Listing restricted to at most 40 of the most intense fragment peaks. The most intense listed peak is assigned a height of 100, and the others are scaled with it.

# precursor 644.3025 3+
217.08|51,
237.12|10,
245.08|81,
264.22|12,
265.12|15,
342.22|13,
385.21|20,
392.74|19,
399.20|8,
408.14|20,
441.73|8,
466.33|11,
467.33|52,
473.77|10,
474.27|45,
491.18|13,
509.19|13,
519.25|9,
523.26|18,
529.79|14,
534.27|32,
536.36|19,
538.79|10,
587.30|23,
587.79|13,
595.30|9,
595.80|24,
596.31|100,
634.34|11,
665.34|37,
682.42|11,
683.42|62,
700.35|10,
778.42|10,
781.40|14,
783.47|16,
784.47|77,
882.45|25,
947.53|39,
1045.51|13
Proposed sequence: R(+6)QQDPS(ph)PGSNLGGGDDLK(+4)
Posterior probability: 80%
Other possibilities: R(+6)QQDPSPGS(ph)NLGGGDDLK(+4) - 5%
The site of the modification is ambiguous.
Observed mass: 1929.886 Da
Assigned peaks, assuming the first: 665.34 y7 | 534.27 b4 | 264.22 y2 | 700.35 b6-98 | 778.42 y8 | 399.20 b7-98^2+

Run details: The sample was taken from Homo sapiens. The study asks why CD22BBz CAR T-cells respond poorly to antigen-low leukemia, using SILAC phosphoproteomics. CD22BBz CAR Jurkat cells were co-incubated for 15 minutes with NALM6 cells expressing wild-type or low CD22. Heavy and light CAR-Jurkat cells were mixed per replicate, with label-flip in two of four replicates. Sample conditions: strain: Jurkat (CD22BBz CAR clone) co-incubated with NALM6; material: cells; time: 15 min co-incubation; extract: phosphopeptides (TiO2 and Fe-NTA enrichment); fraction: high pH fraction 11. The peptides result from digestion with trypsin. Instrument and fragmentation method: Q Exactive HF-X, HCD.